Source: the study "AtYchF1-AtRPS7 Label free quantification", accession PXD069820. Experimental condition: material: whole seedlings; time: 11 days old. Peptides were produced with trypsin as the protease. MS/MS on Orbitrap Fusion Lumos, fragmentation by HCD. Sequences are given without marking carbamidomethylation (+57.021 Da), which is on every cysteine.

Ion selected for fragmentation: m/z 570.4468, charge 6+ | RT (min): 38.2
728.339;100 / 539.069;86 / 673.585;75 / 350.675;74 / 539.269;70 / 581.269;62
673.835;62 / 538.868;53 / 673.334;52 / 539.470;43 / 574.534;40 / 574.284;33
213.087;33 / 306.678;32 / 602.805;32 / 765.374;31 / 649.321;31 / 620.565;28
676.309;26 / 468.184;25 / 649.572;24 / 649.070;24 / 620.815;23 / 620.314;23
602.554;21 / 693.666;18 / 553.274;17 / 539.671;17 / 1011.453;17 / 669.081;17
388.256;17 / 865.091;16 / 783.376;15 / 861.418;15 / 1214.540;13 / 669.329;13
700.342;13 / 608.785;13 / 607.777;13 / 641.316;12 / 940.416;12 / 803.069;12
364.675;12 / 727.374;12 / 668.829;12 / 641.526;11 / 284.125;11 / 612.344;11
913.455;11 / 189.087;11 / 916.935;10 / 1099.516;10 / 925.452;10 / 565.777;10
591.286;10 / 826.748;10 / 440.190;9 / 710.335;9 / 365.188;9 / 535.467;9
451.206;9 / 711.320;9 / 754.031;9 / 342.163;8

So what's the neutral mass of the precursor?
First m/z − 1.00728, then × 6: 3416.637 Da.

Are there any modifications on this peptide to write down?
No modification to report.

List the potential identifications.
SENHLFPDAIGHHIQGVTIHDGEWDSHGAIK (very strong, 99%)

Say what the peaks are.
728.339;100 b6 / 539.069;86 ? / 673.585;75 ? / 350.675;74 ? / 539.269;70 ? / 581.269;62 b5
673.835;62 ? / 538.868;53 ? / 673.334;52 ? / 539.470;43 ? / 574.534;40 ? / 574.284;33 ?
213.087;33 ? / 306.678;32 y6^2 / 602.805;32 ? / 765.374;31 y21^3 / 649.321;31 ? / 620.565;28 ?
676.309;26 y12^2 / 468.184;25 b4 / 649.572;24 ? / 649.070;24 ? / 620.815;23 ? / 620.314;23 ?
602.554;21 ? / 693.666;18 ? / 553.274;17 a5 / 539.671;17 ? / 1011.453;17 b9 / 669.081;17 ?
388.256;17 y4 / 865.091;16 y24^3 / 783.376;15 y14^2 / 861.418;15 y16^2 / 1214.540;13 y11 / 669.329;13 ?
700.342;13 a6 / 608.785;13 ? / 607.777;13 y11^2 / 641.316;12 ? / 940.416;12 b8 / 803.069;12 y22^3
364.675;12 b6^2 / 727.374;12 y7 / 668.829;12 ? / 641.526;11 ? / 284.125;11 int PDA / 612.344;11 y6
913.455;11 y8 / 189.087;11 a2 / 916.935;10 y17-NH3^2 / 1099.516;10 y10 / 925.452;10 y17^2 / 565.777;10 ?
591.286;10 b11^2 / 826.748;10 y23^3 / 440.190;9 a4 / 710.335;9 ? / 365.188;9 ? / 535.467;9 ?
451.206;9 y12^3 / 711.320;9 ? / 754.031;9 ? / 342.163;8 ?

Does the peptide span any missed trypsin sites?
Zero missed sites.

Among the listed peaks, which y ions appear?
y4, y6, y7, y8, y10, y11, y12, y14, y16, y17, y21, y22, y23 and y24.

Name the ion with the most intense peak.
What appears at m/z 728.339 is b6, namely the first 6 residues (SENHLF), charge 1+.